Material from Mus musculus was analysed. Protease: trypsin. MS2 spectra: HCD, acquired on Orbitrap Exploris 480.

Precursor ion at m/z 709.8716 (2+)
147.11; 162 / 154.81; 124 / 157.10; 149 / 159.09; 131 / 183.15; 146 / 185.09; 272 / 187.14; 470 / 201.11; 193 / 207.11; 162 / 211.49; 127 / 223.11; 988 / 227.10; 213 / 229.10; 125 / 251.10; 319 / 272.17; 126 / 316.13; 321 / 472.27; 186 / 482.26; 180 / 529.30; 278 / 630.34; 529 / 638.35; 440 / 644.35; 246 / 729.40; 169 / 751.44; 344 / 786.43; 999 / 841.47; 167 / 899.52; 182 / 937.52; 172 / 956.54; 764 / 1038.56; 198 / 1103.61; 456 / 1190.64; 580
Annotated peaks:
ion	m/z
y8	786.43
y10	956.54
y12	1190.64
y6	630.34
y11	1103.61
b3	316.13
y5	529.30
internal PS	185.09
y13(2+)	644.35
internal PE	227.10
a2	201.11
y4	472.27
y9	899.52
y1	147.11
internal GV	157.10
b2	229.10
Hits:
1. MPSFGIGVTGPEVK | 99%
Calculated monoisotopic mass: 1417.7275 Da | Mass error: +0.8 ppm | Intensity explained: 57% | Bonds covered: 10 of 13 | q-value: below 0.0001 | From protein: Periaxin (Prx, A0A5F8MQ58) | Protein positions: 557-570
Probable second peptide in the scan: SYETWIGVYTAK, 2+, precursor 709.35. Ions: b2 251.10, y4 482.26, y6 638.35, y7 751.44, y8 937.52, y9 1038.56